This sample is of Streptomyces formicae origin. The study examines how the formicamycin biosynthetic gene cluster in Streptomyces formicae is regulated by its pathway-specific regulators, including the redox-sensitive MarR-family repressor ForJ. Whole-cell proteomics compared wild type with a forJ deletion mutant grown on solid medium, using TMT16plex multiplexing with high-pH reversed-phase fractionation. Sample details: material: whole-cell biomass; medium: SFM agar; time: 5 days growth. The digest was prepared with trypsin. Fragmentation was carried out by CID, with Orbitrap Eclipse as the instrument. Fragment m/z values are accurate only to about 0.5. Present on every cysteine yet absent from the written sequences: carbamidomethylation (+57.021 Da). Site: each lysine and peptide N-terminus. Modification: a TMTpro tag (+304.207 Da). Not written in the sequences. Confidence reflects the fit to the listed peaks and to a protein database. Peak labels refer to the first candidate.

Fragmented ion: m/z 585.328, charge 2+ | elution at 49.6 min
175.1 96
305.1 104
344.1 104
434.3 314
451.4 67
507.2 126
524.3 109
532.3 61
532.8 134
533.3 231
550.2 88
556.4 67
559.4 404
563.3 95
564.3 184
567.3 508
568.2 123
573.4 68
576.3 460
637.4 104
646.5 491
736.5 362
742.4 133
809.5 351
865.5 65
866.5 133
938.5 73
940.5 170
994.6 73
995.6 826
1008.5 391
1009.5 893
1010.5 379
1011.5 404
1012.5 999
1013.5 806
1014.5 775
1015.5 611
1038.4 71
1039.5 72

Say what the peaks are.
- y1, 175.1
- y4, 524.3
- y5, 637.4
- y6, 736.5
- b1, 434.3
- b2, 533.3
- b3, 646.5
- b4, 809.5
- b5, 866.5
- b6, 995.6
- y3-NH3, 344.1
- y4-NH3, 507.2
- precursor-H2O²⁺, 576.3

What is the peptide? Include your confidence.
EVIYGER
ID confidence: 99%

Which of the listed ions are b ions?
b1, b2, b3, b4, b5 and b6.

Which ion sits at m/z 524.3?
The annotation at m/z 524.3 is y4, which stands for the last 4 residues (YGER), charge 1+.